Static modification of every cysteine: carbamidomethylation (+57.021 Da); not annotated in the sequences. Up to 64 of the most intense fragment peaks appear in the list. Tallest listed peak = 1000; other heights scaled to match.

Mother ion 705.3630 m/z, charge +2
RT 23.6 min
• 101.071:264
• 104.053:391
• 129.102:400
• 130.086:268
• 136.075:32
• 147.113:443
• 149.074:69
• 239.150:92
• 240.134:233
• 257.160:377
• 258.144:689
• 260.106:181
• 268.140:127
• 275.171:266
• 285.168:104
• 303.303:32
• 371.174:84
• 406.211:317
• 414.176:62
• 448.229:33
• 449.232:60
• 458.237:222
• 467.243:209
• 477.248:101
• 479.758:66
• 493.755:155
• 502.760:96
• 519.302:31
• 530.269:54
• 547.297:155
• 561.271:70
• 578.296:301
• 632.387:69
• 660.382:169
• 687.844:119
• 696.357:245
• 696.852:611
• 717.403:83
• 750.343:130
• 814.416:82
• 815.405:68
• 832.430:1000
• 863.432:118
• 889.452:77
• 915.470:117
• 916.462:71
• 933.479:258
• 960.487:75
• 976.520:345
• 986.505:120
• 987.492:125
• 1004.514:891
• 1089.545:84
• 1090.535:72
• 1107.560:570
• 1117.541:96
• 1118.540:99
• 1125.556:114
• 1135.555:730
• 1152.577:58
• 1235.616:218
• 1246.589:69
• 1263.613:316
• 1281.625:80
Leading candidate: QRYVLGDTAMQK (confidence 99%)
Modifications: none | Formula: C60H100N18O19S | Precursor mass error: -1.3 ppm | Bonds covered: 10 of 11 | Protein: Ubiquitin-like modifier-activating enzyme 6 (UBA6, A0AVT1) | Protein positions: 47-58 | Taxon: Homo sapiens | Precursor neutral mass: 1408.711 Da | Order not shown by the fragments: Q1-R2
Peak annotations:
* 147.113 = y1
* 275.171 = y2
* 406.211 = y3
* 477.248 = y4
* 578.296 = y5
* 750.343 = y7
* 863.432 = y8
* 1125.556 = y10
* 285.168 = b2
* 448.229 = b3
* 547.297 = b4
* 660.382 = b5
* 717.403 = b6
* 832.430 = b7
* 933.479 = b8
* 467.243 = b8^2
* 1004.514 = b9
* 502.760 = b9^2
* 1135.555 = b10
* 1263.613 = b11
* 129.102 = y1-H2O
* 130.086 = y1-NH3
* 257.160 = y2-H2O
* 258.144 = y2-NH3
* 561.271 = y5-NH3
* 268.140 = b2-NH3
* 530.269 = b4-NH3
* 814.416 = b7-H2O
* 815.405 = b7-NH3
* 915.470 = b8-H2O
* 458.237 = b8-H2O^2
* 986.505 = b9-H2O
* 987.492 = b9-NH3
* 493.755 = b9-H2O^2
* 1117.541 = b10-H2O
* 1246.589 = b11-NH3
* 101.071 = a1
* 519.302 = a4
* 632.387 = a5
* 976.520 = a9
* 1107.560 = a10
* 1235.616 = a11
* 696.357 = parent-H2O^2
* 696.852 = parent-NH3^2
* 260.106 = int(MQ)
* 104.053 = imm(M)
* 136.075 = imm(Y)
* 1118.540 = b10-H2O+i

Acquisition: The biological source of the sample is Homo sapiens. Sample details: strain: HEK293; material: cells; extract: total proteome; method: SILAC labelling; fraction: 03. The proteins were cleaved with trypsin. The fragments were produced by HCD.